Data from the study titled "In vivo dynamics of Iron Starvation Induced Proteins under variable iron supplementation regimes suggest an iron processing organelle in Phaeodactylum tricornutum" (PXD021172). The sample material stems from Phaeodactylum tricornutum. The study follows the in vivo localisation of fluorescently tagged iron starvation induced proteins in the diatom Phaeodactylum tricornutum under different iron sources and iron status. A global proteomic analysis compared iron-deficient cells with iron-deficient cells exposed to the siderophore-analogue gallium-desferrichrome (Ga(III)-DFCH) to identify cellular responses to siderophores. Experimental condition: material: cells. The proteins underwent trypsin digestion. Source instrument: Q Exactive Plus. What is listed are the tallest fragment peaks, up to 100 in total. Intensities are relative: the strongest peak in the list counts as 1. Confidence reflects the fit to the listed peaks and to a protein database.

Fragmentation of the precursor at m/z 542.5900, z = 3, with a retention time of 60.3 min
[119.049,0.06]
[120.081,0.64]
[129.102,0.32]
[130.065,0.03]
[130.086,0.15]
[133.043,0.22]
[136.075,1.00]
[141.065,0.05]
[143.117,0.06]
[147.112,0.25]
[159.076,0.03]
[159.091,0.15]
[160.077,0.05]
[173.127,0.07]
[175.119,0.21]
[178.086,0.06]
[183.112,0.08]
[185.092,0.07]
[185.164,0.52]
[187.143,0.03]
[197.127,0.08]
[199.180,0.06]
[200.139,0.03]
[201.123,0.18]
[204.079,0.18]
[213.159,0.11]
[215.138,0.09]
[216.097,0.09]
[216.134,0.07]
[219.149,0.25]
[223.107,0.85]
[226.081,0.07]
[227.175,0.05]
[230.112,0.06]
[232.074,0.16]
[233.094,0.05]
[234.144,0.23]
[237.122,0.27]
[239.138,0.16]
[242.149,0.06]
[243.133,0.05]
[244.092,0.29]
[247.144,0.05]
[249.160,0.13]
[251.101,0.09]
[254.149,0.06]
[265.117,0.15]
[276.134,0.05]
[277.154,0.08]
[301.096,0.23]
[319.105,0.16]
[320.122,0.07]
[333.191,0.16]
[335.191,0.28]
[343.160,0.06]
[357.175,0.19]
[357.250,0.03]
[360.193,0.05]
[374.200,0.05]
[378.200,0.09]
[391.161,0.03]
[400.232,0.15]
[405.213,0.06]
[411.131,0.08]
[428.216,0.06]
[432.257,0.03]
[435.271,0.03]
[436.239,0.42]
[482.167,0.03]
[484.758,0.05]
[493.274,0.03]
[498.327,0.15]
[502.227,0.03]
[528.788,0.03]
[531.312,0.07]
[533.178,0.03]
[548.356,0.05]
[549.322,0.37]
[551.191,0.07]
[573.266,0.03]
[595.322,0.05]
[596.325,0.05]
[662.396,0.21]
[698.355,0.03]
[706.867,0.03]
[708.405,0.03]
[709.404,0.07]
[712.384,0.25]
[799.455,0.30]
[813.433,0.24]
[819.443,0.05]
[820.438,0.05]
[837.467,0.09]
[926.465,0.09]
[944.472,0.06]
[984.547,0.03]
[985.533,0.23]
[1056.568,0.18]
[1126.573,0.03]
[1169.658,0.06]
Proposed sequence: SYC[Carbamidomethyl]ASLMTYLTTSK
Estimated confidence: very strong
Mods: carbamidomethylation on C3 | Formula: C70H112N16O24S2 | Calculated monoisotopic mass: 1624.7477 Da | Matched intensity: 43% | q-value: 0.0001 | From protein: ATP synthase subunit alpha, chloroplastic (atpA, A0T0F1) | Location: 456-469 | Species: Phaeodactylum tricornutum | Precursor neutral mass: 1624.748 Da | Stretches of unproven order: S1-Y2, S5-L6
What each peak is: 129.102 = y1-H2O, 130.086 = y1-NH3, 133.043 = immonium C(cam), 136.075 = immonium Y, 147.112 = y1, 216.134 = y2-H2O, 223.107 = a2, 233.094 = b2-H2O, 234.144 = y2, 251.101 = b2, 301.096 = int C[Carbamidomethyl]AS-H2O, 319.105 = int C[Carbamidomethyl]AS, 335.191 = y3, 360.193 = int TYL-H2O, 378.200 = int TYL, 411.131 = b3, 436.239 = y4, 482.167 = b4, 531.312 = y5-H2O, 549.322 = y5, 551.191 = b5-H2O, 712.384 = y6, 813.433 = y7, 926.465 = y8-H2O, 944.472 = y8, 1126.573 = y10-H2O